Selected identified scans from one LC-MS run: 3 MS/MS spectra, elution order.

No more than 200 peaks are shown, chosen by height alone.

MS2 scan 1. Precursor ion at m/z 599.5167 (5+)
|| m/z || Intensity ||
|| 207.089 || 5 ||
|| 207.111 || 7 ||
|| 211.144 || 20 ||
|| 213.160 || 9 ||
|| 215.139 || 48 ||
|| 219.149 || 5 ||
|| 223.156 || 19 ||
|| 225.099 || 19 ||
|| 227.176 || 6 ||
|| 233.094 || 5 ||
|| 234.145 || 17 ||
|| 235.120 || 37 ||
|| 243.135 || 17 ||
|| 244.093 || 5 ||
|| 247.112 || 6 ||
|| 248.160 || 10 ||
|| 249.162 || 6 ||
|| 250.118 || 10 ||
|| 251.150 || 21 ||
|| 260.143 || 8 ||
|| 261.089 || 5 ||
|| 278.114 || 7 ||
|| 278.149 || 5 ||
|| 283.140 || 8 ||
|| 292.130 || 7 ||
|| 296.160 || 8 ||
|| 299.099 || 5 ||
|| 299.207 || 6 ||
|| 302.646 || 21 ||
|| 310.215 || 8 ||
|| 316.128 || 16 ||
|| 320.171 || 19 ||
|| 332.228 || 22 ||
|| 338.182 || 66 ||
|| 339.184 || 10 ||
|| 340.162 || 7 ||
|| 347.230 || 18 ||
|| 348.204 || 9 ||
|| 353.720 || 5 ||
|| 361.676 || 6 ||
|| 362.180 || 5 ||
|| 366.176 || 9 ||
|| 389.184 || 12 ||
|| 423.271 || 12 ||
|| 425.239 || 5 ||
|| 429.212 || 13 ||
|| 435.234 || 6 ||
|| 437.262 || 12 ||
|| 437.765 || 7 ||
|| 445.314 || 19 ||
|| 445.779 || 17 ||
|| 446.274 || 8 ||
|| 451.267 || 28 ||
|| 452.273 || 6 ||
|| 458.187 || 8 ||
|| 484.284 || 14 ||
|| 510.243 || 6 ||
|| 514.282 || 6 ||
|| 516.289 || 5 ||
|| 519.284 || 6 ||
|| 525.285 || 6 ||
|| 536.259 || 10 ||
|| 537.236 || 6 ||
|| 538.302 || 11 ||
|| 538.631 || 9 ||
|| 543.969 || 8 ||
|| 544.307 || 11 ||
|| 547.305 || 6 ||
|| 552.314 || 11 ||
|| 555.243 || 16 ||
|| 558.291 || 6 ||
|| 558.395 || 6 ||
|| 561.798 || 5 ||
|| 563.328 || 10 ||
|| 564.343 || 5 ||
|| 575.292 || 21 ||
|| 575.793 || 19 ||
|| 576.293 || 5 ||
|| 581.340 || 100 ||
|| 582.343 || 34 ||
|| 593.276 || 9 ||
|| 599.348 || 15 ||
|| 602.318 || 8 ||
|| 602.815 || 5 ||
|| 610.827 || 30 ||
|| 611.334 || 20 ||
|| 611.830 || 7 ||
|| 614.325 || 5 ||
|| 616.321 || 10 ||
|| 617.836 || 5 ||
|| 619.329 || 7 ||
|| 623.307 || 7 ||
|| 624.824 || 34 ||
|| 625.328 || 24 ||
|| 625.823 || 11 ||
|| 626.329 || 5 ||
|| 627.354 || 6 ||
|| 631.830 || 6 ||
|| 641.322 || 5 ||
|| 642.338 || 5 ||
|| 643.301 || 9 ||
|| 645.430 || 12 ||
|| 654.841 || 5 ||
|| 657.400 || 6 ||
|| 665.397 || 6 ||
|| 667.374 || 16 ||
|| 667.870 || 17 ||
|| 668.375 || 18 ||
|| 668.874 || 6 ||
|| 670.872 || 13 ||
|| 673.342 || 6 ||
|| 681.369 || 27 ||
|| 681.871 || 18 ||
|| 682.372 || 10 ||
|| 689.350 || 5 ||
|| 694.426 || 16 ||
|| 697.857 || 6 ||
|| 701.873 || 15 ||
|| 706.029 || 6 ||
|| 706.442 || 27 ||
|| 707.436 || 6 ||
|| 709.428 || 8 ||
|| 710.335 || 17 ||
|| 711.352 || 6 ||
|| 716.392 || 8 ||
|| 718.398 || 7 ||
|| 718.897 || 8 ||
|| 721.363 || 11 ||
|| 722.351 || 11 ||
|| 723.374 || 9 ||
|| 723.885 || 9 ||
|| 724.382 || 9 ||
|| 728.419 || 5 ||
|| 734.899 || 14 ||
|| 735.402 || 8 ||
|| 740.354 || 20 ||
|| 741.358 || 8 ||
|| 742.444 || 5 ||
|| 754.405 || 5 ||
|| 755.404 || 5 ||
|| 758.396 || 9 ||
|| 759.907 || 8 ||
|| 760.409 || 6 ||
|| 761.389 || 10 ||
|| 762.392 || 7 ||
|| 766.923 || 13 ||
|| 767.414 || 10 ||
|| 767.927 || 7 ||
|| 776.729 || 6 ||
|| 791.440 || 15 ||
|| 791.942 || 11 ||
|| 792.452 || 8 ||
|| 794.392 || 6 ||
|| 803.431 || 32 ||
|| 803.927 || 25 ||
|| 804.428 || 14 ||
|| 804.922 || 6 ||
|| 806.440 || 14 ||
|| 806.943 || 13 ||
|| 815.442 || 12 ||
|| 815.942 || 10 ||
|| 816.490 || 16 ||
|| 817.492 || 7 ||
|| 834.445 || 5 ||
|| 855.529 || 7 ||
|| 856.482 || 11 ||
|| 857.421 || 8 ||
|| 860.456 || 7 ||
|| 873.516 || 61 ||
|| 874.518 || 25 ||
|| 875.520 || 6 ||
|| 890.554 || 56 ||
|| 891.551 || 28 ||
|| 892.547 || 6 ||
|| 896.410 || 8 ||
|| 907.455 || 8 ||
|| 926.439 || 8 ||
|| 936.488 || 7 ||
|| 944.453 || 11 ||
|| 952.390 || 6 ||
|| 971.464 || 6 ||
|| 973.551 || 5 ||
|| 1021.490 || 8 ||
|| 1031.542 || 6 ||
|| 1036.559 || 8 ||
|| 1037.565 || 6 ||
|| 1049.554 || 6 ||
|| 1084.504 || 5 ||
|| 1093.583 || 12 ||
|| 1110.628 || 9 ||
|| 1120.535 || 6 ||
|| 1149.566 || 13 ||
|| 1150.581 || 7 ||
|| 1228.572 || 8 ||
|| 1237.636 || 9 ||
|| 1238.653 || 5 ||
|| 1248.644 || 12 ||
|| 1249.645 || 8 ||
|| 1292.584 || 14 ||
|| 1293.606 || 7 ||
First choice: TIISHIPDDRLIM[+15.9949]SFGSGYGGNSLLGKK via the M+1 peak [highly likely, 90%]
Backbone bonds with an ion: 13 of 27
Stretches of unproven order: T1-I2, I3-H5, P7-D8, D9-F15, G16-S17, G21-N22, G26-K28
Interpreted peaks:
215.139 → b2
223.156 → y4(2+)
278.114 → internal GYG
292.130 → internal SFG
299.207 → internal LGK
310.215 → b3-H2O
320.171 → internal ISH-H2O
332.228 → y3
338.182 → internal ISH
339.184 → internal ISH M+1
348.204 → internal HIP
435.234 → internal SHIP
437.262 → y9(2+)
437.765 → y9(2+) M+1
445.314 → y4
451.267 → internal IISH
452.273 → internal IISH M+1
538.302 → y11-H2O(2+)
547.305 → y11(2+)
552.314 → b5
558.395 → y5
610.827 → y13-NH3(2+)
611.334 → y13-NH3(2+) M+1
611.830 → y13-NH3(2+) M+2
619.329 → y13(2+)
645.430 → y6
665.397 → b6
706.029 → y20(3+)
742.444 → y7-NH3
776.729 → y22(3+)
816.490 → y8
817.492 → y8 M+1
856.482 → y9-NH3
857.421 → y17-H2O(2+)
873.516 → y9
874.518 → y9 M+1
875.520 → y9 M+2
1036.559 → y10
1037.565 → y10 M+1
1049.554 → y20-H2O(2+)
1093.583 → y11
1237.636 → y13

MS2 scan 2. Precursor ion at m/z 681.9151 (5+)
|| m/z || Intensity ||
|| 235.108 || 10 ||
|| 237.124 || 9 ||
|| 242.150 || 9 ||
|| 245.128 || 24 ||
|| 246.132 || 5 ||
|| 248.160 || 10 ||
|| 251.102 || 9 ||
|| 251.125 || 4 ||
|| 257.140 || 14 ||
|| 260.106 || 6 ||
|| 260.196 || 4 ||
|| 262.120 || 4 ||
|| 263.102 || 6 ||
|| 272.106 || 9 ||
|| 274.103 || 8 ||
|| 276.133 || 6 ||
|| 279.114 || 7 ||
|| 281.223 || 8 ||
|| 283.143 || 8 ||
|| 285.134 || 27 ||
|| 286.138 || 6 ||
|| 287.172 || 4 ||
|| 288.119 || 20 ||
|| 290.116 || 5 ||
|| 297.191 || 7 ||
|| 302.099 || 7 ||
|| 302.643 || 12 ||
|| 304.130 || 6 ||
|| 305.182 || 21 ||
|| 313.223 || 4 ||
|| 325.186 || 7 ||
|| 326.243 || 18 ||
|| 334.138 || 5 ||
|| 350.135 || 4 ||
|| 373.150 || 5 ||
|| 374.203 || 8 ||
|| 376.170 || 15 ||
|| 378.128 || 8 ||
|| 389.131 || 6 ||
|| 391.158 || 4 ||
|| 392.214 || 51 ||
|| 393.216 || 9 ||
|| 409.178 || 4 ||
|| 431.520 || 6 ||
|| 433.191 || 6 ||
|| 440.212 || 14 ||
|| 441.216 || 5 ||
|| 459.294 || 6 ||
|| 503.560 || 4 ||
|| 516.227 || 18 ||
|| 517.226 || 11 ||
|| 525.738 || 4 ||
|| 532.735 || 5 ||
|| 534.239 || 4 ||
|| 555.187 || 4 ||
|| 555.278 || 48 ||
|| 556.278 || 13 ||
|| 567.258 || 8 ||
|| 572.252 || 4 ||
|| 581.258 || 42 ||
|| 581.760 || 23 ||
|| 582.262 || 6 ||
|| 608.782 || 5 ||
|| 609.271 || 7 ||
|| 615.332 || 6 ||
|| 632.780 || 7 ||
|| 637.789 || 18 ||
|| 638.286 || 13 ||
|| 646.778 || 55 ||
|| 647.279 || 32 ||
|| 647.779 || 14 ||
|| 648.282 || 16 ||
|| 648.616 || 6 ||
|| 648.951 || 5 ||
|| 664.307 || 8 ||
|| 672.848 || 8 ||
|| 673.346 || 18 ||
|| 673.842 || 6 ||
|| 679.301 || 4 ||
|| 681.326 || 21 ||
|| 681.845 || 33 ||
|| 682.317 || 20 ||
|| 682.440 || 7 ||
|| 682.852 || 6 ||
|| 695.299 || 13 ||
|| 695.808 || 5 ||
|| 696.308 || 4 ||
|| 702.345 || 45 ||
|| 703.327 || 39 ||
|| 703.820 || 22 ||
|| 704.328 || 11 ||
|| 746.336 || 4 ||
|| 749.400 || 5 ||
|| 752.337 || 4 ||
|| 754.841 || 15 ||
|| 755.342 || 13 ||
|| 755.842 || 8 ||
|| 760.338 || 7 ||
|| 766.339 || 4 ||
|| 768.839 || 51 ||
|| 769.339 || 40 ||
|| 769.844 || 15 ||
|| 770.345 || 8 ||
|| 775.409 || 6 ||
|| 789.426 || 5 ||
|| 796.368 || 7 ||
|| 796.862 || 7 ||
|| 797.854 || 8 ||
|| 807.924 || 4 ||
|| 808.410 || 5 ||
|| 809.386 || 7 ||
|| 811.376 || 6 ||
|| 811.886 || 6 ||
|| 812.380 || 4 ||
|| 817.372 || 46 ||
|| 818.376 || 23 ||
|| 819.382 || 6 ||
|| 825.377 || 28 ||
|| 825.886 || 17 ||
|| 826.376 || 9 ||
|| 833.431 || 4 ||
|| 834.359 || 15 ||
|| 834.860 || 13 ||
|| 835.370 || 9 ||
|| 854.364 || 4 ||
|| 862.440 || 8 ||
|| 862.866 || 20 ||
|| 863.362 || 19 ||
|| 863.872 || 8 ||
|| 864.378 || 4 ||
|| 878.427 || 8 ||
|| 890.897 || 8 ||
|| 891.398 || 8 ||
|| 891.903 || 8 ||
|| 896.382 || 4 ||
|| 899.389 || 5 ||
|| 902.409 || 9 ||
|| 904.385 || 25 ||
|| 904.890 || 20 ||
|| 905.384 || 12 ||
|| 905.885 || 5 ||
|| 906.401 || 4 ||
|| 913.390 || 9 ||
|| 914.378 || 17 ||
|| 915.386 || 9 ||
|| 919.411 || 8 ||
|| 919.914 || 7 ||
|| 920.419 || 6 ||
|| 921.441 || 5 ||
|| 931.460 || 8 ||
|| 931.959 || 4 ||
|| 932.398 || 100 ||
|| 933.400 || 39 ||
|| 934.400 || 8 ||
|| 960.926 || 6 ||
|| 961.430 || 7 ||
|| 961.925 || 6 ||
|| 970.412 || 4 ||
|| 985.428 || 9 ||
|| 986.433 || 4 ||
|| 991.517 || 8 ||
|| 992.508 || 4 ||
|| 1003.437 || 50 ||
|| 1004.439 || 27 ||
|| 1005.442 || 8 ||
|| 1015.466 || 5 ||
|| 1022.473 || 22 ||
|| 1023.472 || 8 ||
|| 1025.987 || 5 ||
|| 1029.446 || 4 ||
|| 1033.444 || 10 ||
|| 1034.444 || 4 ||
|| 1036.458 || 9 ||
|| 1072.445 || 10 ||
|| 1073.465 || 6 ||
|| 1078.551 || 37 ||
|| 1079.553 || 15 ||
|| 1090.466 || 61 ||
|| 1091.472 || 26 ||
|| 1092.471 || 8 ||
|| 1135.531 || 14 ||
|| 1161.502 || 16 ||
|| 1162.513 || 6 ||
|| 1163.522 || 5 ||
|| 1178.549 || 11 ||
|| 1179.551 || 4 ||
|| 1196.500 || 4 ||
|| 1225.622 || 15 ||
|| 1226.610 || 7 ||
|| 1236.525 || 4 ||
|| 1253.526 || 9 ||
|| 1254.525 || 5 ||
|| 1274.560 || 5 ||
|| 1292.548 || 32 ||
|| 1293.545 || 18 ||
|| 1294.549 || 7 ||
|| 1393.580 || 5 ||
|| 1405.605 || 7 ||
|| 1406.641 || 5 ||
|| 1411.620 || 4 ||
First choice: LVIPGGIDSHTHMQMPFMGTYSADDFYSGTK via the M+2 peak [highly likely, 90%]
Backbone bonds with an ion: 12 of 30
Stretches of unproven order: L1-I3, P4-F17, M18-T20, T30-K31
Interpreted peaks:
248.160 → y2
272.106 → internal MGT-H2O
274.103 → internal SAD
286.138 → internal GID
287.172 → y3-H2O
290.116 → internal MGT
302.099 → internal ADD
305.182 → y3
325.186 → internal IPGG
326.243 → b3
374.203 → y4-H2O
376.170 → internal HTH
378.128 → internal DDF
389.131 → internal SADD
392.214 → y4
393.216 → y4 M+1
433.191 → internal PFMG
440.212 → internal PGGID
441.216 → internal PGGID M+1
534.239 → internal PFMGT
555.278 → y5
556.278 → y5 M+1
702.345 → y6
817.372 → y7
818.376 → y7 M+1
819.382 → y7 M+2
931.460 → b17(2+)
931.959 → b17(2+) M+1
932.398 → y8
933.400 → y8 M+1
934.400 → y8 M+2
985.428 → y9-H2O
986.433 → y9-H2O M+1
1003.437 → y9
1004.439 → y9 M+1
1005.442 → y9 M+2
1090.466 → y10
1091.472 → y10 M+1
1092.471 → y10 M+2
1253.526 → y11
1254.525 → y11 M+1
1393.580 → y13-H2O

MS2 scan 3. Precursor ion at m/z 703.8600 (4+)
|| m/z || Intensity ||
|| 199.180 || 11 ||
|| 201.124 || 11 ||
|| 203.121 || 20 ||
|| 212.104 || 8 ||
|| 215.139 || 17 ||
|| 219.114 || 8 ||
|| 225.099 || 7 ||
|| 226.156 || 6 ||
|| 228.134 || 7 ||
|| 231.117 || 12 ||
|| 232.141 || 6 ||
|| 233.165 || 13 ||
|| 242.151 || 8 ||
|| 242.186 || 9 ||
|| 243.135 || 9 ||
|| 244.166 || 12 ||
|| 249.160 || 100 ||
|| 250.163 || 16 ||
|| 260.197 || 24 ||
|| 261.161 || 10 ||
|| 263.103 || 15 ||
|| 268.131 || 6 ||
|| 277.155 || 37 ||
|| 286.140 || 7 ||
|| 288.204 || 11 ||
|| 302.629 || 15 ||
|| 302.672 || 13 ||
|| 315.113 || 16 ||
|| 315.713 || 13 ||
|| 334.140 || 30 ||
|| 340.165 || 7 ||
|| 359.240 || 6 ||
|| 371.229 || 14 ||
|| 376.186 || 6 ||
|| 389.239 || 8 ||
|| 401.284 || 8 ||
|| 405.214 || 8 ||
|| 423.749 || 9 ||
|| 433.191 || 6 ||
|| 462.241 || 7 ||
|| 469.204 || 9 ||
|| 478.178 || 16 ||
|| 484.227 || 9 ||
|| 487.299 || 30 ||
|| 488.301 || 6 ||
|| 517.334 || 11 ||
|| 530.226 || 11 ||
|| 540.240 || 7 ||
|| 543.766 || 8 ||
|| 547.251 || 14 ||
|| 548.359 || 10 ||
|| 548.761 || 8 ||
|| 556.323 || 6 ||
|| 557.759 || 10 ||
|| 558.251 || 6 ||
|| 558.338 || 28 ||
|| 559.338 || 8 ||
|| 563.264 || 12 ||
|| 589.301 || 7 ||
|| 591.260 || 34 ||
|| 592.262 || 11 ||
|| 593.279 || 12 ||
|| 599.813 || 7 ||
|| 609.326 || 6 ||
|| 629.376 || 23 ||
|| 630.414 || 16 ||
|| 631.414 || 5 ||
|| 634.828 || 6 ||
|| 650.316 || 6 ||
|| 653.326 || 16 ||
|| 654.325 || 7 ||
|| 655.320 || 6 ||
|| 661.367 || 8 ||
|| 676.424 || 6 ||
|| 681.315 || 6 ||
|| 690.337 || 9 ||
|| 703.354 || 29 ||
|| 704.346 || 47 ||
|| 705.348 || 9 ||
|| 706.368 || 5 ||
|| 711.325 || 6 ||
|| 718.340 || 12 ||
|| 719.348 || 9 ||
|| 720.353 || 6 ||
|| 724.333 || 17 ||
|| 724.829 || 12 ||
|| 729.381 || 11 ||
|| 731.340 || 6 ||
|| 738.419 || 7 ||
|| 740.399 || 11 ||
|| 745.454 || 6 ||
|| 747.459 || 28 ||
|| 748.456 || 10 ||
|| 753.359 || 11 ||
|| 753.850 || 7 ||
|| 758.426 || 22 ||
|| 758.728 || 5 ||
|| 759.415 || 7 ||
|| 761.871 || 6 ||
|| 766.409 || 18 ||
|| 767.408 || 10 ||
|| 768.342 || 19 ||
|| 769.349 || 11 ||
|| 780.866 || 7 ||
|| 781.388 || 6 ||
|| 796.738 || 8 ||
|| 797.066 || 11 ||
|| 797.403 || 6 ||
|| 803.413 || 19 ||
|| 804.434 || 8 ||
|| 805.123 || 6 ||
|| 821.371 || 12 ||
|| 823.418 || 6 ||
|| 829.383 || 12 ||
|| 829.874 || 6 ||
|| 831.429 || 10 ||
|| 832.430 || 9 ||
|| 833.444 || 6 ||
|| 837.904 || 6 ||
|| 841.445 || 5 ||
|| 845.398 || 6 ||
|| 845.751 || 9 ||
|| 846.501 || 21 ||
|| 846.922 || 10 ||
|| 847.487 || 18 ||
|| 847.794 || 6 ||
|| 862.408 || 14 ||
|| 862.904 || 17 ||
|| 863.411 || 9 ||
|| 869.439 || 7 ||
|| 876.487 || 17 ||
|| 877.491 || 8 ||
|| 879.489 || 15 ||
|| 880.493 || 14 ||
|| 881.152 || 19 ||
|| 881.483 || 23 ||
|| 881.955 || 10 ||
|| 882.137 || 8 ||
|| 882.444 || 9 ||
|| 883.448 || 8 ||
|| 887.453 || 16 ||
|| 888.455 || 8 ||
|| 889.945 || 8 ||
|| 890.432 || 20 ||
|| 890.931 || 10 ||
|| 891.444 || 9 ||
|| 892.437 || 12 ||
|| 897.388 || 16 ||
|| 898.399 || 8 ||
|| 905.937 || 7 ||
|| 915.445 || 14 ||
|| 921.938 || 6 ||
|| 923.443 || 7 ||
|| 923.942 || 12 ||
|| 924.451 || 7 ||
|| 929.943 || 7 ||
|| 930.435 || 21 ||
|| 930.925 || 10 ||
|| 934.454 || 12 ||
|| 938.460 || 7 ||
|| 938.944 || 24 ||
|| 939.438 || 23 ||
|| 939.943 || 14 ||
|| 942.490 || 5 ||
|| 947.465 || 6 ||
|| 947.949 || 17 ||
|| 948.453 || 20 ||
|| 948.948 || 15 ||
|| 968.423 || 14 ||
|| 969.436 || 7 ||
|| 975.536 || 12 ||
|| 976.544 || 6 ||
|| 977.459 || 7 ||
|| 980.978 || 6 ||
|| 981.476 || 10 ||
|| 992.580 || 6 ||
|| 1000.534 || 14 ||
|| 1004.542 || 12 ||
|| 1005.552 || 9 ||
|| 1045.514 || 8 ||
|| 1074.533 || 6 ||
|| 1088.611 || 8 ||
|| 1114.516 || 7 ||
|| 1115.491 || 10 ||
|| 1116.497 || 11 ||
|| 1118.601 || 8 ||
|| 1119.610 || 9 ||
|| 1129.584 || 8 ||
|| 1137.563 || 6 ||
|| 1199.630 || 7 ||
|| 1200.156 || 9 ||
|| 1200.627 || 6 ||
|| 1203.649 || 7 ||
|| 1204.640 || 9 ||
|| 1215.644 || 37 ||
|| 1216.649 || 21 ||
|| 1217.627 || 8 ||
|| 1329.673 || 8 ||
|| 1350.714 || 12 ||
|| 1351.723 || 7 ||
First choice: YLFDALKDAESHAFDLETDLKELK via the M+1 peak [highly likely, 90%]
Backbone bonds with an ion: 14 of 23
Stretches of unproven order: Y1-L2, D4-K7, D8-E10, S11-A13, L23-K24
Interpreted peaks:
242.186 → y2-H2O
249.160 → a2
250.163 → a2 M+1
260.197 → y2
277.155 → b2
315.713 → y5(2+)
334.140 → internal FDA
371.229 → y3-H2O
376.186 → internal LFD
389.239 → y3
423.749 → y7(2+)
517.334 → y4
630.414 → y5
631.414 → y5 M+1
745.454 → y6
796.738 → y21(3+)
797.066 → y21(3+) M+1
797.403 → y21(3+) M+2
823.418 → y14(2+)
833.444 → b7-H2O
845.751 → y22(3+)
846.501 → y7
862.408 → b15(2+)
862.904 → b15(2+) M+1
863.411 → b15(2+) M+2
975.536 → y8
976.544 → y8 M+1
980.978 → y17(2+)
981.476 → y17(2+) M+1
1088.611 → y9
1203.649 → y10
1350.714 → y11
1351.723 → y11 M+1

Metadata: Biological source: Echinococcus multilocularis. Experimental condition: material: metacestode vesicle tissue; method: nanoLC C18, Q Exactive, data-dependent label-free. Peptides were generated by digestion with trypsin. Fragmentation was carried out by HCD.